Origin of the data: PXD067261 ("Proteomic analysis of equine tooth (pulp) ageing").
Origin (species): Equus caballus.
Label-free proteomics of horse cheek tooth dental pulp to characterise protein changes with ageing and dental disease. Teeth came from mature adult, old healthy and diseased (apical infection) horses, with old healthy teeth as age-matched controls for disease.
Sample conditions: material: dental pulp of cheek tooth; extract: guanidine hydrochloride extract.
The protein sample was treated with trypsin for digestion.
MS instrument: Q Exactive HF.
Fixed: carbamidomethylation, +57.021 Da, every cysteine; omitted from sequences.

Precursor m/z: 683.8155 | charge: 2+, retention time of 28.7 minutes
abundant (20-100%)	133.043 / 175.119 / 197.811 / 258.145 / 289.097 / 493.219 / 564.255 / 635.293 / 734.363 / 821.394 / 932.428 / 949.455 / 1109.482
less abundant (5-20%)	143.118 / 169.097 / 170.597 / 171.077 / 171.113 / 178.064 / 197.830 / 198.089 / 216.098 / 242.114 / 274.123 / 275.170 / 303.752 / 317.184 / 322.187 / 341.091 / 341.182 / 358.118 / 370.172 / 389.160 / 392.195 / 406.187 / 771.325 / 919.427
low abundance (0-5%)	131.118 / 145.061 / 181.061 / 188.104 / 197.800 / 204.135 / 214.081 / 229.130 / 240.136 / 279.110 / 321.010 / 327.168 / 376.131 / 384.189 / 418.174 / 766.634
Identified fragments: y1 (175.12) | y3 (406.19) | y4 (493.22) | y5 (564.26) | y6 (635.29) | y7 (734.36) | y8 (821.39) | y9 (949.46) | y10 (1109.48) | b2 (145.06) | b3 (258.15) | b4 (418.17) | y2-NH3 (229.13) | y3-NH3 (389.16) | y9-NH3 (932.43) | b3-H2O (240.14) | GL-CO internal (143.12) | GL internal (171.11) | QS-CO internal (188.10) | QS-H2O internal (198.09) | QS internal (216.10) | LC internal (274.12) | CQ internal (289.10) | CQS-H2O internal (358.12) | CQS internal (376.13) | C(cam) immonium (133.04)
Best candidate: SGLCQSVAASCAR
Confidence: firm, 99%
Mods: only the fixed ones; Formula: C52H91N19O20S2; Calculated monoisotopic mass: 1365.6129 Da; Precursor error: +2.6 ppm; Share of listed intensity explained: 76%; Cleavages seen: 10 of 12; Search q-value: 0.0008; Source protein: Microfibril associated protein 2 (MFAP2, A0A9L0T4M4); Taxon: Equus caballus; Measured neutral mass: 1365.616 Da; Residues whose order the peaks leave open: S1-G2, C11-A12